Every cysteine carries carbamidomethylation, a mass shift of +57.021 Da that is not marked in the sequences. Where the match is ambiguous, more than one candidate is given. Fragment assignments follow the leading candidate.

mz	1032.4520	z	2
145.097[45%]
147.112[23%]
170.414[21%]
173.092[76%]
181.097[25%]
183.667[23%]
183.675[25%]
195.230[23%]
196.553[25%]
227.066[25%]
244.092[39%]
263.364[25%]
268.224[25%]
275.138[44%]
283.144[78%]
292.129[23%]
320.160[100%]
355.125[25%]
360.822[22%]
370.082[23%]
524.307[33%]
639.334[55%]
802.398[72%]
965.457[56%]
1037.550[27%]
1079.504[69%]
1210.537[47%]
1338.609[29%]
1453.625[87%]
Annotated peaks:
a2 145.097
y1 147.112
b2 173.092
int. QD 244.092
int. YQ 292.129
b3 320.160
y4 524.307
y5 639.334
y6 802.398
y7 965.457
y8 1079.504
y9 1210.537
y10 1338.609
y11 1453.625
Match: TAFYQDQMNYYDTYIK
Match confidence: secure, 99%
Modified residues: none | Molecular formula: C95H130N20O30S | Calculated monoisotopic mass: 2062.8982 Da | Backbone bonds with an ion: 11 of 15 | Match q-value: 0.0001 | Protein's organism: Sparus aurata | Precursor neutral mass: 2062.889 Da

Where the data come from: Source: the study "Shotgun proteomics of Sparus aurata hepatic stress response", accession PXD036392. The sample analysed here came from Sparus aurata. Experimental condition: material: liver; trial: overcrowding; time: 54 days. Protein digestion was performed with trypsin. Measurements were performed with Q Exactive as the instrument.